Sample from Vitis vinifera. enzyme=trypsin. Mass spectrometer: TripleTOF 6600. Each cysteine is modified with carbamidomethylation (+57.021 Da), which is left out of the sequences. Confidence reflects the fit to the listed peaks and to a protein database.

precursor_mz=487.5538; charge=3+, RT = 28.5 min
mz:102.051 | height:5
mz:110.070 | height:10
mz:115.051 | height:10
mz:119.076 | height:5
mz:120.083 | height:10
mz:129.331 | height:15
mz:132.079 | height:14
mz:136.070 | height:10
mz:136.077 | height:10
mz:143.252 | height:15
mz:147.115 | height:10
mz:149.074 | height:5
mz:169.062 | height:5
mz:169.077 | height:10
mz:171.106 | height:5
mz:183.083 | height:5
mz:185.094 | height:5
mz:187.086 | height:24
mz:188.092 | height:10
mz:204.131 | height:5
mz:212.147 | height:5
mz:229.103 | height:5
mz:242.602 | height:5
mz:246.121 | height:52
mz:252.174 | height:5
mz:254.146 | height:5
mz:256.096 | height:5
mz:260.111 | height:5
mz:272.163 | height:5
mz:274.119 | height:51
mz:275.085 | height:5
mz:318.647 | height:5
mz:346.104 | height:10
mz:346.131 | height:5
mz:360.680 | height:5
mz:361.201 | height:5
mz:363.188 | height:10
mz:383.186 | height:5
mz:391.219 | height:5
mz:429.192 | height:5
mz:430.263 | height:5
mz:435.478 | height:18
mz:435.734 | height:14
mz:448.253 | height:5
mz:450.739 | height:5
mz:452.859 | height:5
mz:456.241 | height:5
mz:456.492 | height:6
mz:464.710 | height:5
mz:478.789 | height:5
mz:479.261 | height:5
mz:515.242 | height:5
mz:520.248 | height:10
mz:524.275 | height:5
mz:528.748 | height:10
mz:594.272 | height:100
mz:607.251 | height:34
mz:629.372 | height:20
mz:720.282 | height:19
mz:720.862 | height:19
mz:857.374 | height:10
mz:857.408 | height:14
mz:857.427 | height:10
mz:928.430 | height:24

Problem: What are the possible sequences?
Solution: SWMQAHIEDSEK
Posterior probability: 0.99

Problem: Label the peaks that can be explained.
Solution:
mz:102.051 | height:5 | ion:n/a
mz:110.070 | height:10 | ion:imm. H
mz:115.051 | height:10 | ion:n/a
mz:119.076 | height:5 | ion:n/a
mz:120.083 | height:10 | ion:n/a
mz:129.331 | height:15 | ion:n/a
mz:132.079 | height:14 | ion:n/a
mz:136.070 | height:10 | ion:n/a
mz:136.077 | height:10 | ion:n/a
mz:143.252 | height:15 | ion:n/a
mz:147.115 | height:10 | ion:y1
mz:149.074 | height:5 | ion:n/a
mz:169.062 | height:5 | ion:n/a
mz:169.077 | height:10 | ion:n/a
mz:171.106 | height:5 | ion:n/a
mz:183.083 | height:5 | ion:n/a
mz:185.094 | height:5 | ion:n/a
mz:187.086 | height:24 | ion:n/a
mz:188.092 | height:10 | ion:n/a
mz:204.131 | height:5 | ion:n/a
mz:212.147 | height:5 | ion:n/a
mz:229.103 | height:5 | ion:n/a
mz:242.602 | height:5 | ion:n/a
mz:246.121 | height:52 | ion:a2
mz:252.174 | height:5 | ion:n/a
mz:254.146 | height:5 | ion:n/a
mz:256.096 | height:5 | ion:n/a
mz:260.111 | height:5 | ion:int MQ
mz:272.163 | height:5 | ion:n/a
mz:274.119 | height:51 | ion:b2
mz:275.085 | height:5 | ion:n/a
mz:318.647 | height:5 | ion:n/a
mz:346.104 | height:10 | ion:n/a
mz:346.131 | height:5 | ion:n/a
mz:360.680 | height:5 | ion:y6²⁺
mz:361.201 | height:5 | ion:n/a
mz:363.188 | height:10 | ion:y3
mz:383.186 | height:5 | ion:n/a
mz:391.219 | height:5 | ion:n/a
mz:429.192 | height:5 | ion:y7²⁺
mz:430.263 | height:5 | ion:n/a
mz:435.478 | height:18 | ion:n/a
mz:435.734 | height:14 | ion:n/a
mz:448.253 | height:5 | ion:n/a
mz:450.739 | height:5 | ion:n/a
mz:452.859 | height:5 | ion:n/a
mz:456.241 | height:5 | ion:n/a
mz:456.492 | height:6 | ion:n/a
mz:464.710 | height:5 | ion:y8²⁺
mz:478.789 | height:5 | ion:n/a
mz:479.261 | height:5 | ion:n/a
mz:515.242 | height:5 | ion:n/a
mz:520.248 | height:10 | ion:y9-NH3²⁺
mz:524.275 | height:5 | ion:n/a
mz:528.748 | height:10 | ion:y9²⁺
mz:594.272 | height:100 | ion:y10²⁺
mz:607.251 | height:34 | ion:y5
mz:629.372 | height:20 | ion:n/a
mz:720.282 | height:19 | ion:n/a
mz:720.862 | height:19 | ion:n/a
mz:857.374 | height:10 | ion:n/a
mz:857.408 | height:14 | ion:y7
mz:857.427 | height:10 | ion:n/a
mz:928.430 | height:24 | ion:y8

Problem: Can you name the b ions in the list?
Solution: b2.

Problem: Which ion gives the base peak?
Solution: You are looking at y10²⁺ at m/z 594.272, which corresponds to the last 10 residues (MQAHIEDSEK), charge 2+.

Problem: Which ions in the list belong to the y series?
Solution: y1, y3, y5, y6, y7, y8, y9 and y10.